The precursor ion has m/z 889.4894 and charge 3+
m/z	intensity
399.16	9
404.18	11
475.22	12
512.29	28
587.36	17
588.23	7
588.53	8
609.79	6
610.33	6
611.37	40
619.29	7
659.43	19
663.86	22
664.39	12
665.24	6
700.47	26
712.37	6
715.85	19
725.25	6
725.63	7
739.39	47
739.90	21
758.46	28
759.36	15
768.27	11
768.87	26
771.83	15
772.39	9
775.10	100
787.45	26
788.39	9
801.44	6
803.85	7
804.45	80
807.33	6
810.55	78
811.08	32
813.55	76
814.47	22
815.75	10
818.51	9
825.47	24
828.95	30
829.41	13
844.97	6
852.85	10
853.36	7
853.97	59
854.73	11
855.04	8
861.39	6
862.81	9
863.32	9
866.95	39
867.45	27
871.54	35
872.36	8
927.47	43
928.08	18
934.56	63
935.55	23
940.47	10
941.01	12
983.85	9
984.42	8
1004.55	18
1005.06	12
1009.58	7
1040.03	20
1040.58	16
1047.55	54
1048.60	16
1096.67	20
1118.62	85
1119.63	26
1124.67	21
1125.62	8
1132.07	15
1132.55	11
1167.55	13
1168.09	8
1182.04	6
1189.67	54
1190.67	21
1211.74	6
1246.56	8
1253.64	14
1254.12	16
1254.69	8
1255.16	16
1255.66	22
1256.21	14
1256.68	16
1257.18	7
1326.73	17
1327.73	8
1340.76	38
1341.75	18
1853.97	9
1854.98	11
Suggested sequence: [TMTpro]-PGQIIPVDSEHAALFQALAAGTR
Estimated confidence: very high
Competing matches: none close
Formula: C113[13C]7H193N31[15N]2O35 | Precursor mass error: -1.8 ppm | Protein's organism: Streptomyces formicae | Order not fixed by the main ion series: P1-Q3, P6-V7, G21-T22
What each peak is:
- 404.18: y4
- 475.22: y5
- 587.36: b3
- 659.43: y7
- 663.86: y13 2+
- 700.47: b4
- 739.39: b11 2+
- 771.83: y15 2+
- 775.10: b12 2+
- 787.45: y8
- 788.39: y8 isotope
- 801.44: b13-H2O 2+
- 810.55: b13 2+
- 813.55: b5
- 814.47: b5 isotope
- 829.41: y16 2+
- 866.95: b14 2+
- 927.47: y18 2+
- 934.56: y9
- 935.55: y9 isotope
- 941.01: b15 2+
- 1004.55: b16 2+
- 1009.58: b7
- 1040.03: b17 2+
- 1047.55: y10
- 1048.60: y10 isotope
- 1096.67: b18 2+ or a8
- 1118.62: y11
- 1119.63: y11 isotope
- 1124.67: b8
- 1125.62: b8 isotope
- 1132.07: b19 2+
- 1167.55: b20 2+
- 1189.67: y12
- 1190.67: y12 isotope
- 1211.74: b9
- 1246.56: b22 2+
- 1326.73: y13
- 1327.73: y13 isotope
- 1340.76: b10
- 1341.75: b10 isotope
- 1853.97: y18
- 1854.98: y18 isotope

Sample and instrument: The sample was taken from Streptomyces formicae. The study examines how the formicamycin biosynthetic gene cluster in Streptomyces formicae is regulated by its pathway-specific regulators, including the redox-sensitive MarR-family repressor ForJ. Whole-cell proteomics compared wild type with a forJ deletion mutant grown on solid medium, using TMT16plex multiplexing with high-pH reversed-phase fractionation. Recorded for this sample: material: whole-cell biomass; medium: SFM agar; time: 5 days growth. Digested with trypsin. Data were collected with CID fragmentation on Orbitrap Eclipse. Fragments were measured at unit resolution, so match them within 0.5 m/z.